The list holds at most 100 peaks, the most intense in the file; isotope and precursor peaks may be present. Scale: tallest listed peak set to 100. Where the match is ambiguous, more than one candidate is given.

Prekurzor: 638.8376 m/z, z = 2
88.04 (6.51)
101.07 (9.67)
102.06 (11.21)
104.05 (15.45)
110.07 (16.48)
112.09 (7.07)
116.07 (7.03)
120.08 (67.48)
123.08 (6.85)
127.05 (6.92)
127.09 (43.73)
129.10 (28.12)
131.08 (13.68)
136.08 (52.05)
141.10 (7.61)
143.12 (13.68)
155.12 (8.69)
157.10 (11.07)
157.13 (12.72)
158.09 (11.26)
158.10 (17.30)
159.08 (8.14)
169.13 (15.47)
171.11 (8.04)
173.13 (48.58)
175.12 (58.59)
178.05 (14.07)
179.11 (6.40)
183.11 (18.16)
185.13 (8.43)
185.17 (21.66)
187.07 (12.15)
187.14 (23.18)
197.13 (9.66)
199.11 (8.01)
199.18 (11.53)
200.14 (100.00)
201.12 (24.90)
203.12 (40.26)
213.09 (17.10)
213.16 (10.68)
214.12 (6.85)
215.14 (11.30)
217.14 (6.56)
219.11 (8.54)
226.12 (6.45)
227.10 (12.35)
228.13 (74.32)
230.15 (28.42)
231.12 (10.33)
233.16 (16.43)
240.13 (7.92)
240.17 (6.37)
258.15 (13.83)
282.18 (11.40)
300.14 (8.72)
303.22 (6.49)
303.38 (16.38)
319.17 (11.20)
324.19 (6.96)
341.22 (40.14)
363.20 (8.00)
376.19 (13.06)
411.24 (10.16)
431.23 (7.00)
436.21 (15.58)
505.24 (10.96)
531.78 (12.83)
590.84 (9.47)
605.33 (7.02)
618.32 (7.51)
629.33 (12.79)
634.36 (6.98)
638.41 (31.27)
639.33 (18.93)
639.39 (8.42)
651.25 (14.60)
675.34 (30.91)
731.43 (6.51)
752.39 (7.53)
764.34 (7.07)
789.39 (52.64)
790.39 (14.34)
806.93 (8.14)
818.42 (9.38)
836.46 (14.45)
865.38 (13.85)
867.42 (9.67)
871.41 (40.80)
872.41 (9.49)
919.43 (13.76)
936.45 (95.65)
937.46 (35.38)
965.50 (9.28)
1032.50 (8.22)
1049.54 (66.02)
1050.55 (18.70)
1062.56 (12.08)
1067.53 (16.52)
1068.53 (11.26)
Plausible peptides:
#1 NLLFNGIESNR: confident
Modified residues: none; Calculated mass: 1275.6571 Da; Intensity explained: 40%; Bonds covered: 8 of 10; Order taken from the database: N1-L2, S9-N10
Peak identities: y1 at 175.12; y3 at 376.19; y4 at 505.24; y5 at 618.32; y6 at 675.34; y7 at 789.39; y8 at 936.45; y9 at 1049.54; b2 at 228.13; b3 at 341.22; y1-17 at 158.09; y8-17 at 919.43; y9-17 at 1032.50; b3-17 at 324.19; a2 at 200.14; E immonium at 102.06; R-17 immonium at 112.09; F immonium at 120.08; y7 13C at 790.39; y8 13C at 937.46; y9 13C at 1050.55

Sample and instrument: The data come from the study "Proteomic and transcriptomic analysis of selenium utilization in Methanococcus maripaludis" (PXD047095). The biological material was derived from Methanococcus maripaludis. Experimental condition: strain: JJ (DSM 2067); genome: CP026606; material: cells; medium: McSe medium. Protein cleavage by trypsin. Measured on Q Exactive (HCD).